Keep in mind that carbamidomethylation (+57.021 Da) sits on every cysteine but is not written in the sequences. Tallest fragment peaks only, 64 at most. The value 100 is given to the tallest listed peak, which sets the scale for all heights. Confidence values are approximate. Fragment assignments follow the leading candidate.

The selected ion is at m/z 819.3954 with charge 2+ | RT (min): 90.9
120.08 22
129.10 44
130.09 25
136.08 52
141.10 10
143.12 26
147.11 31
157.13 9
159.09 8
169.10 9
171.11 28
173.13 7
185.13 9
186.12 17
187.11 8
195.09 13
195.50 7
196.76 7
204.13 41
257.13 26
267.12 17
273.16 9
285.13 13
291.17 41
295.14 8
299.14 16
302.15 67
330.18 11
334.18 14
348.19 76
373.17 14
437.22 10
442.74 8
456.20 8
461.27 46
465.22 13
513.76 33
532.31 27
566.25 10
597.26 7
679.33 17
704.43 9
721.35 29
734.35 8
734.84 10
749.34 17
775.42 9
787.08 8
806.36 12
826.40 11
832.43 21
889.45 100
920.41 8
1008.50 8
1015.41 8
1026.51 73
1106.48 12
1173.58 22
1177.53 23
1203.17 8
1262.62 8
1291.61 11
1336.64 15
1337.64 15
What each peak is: 147.11: y1 +K, 204.13: y2 +G, 291.17: y3 +S, 348.19: y4 +G, 461.27: y5 +L, 532.31: y6 +A, 775.42: y8 +GW, 832.43: y9 +G, 889.45: y10 +G, 1026.51: y11 +H, 513.76: y11++, 1173.58: y12 +F, 1336.64: y13 +Y, 734.35: y14++ +M, 171.11: b2 +GL, 302.15: b3 +M, 465.22: b4 +Y, 749.34: b6 +FH, 806.36: b7 +G, 920.41: b9 +GG, 1106.48: b10 +W, 1177.53: b11 +A, 129.10: y1-H2O, 130.09: y1-NH3, 186.12: y2-H2O, 187.11: y2-NH3, 330.18: y4-H2O, 1008.50: y11-H2O, 143.12: a2, 437.22: a4, 721.35: a6, 157.13: int AL-CO, 185.13: int AL, 195.09: int HG, 285.13: int FH, 120.08: imm. F, 136.08: imm. Y, 159.09: imm. W, 734.84: y14++ isotope, 1337.64: y13 isotope
Call: GLMYFHGGGWALGSGK
Conf.: very high, 99%
Modifications: none
Error: -3.5 ppm
Matched intensity: 80%
Backbone bonds with an ion: 14 of 15
Protein: Tumor necrosis factor ligand superfamily member 10 (A0A8C4H9Z6)
Organism: Dicentrarchus labrax
Precursor neutral mass: 1636.776 Da
Order not fixed by the main ion series: G1-L2

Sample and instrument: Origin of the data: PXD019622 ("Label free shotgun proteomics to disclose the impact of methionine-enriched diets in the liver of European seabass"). Sampled organism(s): Dicentrarchus labrax. Digestion: trypsin. The mass spectrometer was Q Exactive.